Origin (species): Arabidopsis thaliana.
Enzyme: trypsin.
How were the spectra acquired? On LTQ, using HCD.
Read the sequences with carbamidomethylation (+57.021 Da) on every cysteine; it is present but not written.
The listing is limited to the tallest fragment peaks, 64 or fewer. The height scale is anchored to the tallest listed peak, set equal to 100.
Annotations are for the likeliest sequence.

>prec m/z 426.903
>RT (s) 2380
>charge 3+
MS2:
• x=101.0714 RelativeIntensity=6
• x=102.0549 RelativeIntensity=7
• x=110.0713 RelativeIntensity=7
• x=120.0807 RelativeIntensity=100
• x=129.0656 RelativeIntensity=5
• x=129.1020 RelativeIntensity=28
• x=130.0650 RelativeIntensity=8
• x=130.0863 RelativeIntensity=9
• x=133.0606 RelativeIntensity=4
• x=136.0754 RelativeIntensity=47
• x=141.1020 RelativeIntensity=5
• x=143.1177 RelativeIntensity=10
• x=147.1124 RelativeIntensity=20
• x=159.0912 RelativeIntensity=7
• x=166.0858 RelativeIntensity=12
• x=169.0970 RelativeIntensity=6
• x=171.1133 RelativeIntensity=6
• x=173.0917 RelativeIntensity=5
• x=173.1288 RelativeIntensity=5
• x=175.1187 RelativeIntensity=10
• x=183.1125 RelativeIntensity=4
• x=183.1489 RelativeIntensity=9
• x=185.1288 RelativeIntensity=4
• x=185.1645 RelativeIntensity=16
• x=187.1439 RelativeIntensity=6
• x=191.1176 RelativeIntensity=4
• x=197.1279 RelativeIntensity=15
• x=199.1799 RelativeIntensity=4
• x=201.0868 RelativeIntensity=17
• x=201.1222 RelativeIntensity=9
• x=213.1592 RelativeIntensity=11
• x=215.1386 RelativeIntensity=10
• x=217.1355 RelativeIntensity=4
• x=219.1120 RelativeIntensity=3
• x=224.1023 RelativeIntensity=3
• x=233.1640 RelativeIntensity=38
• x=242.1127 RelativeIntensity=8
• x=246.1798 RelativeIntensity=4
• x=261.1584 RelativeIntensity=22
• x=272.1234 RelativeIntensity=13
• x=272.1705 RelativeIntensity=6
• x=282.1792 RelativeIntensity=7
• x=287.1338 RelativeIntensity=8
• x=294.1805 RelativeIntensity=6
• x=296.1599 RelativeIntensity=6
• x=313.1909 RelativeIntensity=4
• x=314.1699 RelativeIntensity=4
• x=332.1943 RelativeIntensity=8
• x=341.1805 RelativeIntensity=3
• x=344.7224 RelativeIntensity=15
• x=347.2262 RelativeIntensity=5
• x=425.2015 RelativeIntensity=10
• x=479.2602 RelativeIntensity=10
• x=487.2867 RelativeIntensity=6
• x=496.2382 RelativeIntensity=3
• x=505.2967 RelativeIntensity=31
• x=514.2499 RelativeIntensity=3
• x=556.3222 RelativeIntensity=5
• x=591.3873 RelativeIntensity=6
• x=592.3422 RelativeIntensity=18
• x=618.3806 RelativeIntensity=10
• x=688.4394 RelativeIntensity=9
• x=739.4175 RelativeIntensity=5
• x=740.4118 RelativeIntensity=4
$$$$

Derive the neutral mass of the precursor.
A neutral mass of 1277.687 Da follows from (m/z − 1.00728) × 3.

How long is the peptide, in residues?
Number of residues: 12.

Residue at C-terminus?
It is lysine (K).

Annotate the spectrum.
{"y1": 147.1124, "y2": 246.1798, "y3": 347.2262, "y5": 505.2967, "y6": 618.3806, "b3": 314.1699, "b5": 514.2499, "y1-18": 129.1020, "y1-17": 130.0863, "y5-18": 487.2867, "b3-18": 296.1599, "b4-18": 425.2015, "b5-18": 496.2382, "a1": 102.0549, "a2": 215.1386, "AEA internal": 272.1234, "AFL internal": 332.1943, "imm. F": 120.0807}

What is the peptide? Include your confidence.
EIAEAFLGTTVK
P(correct): 0.99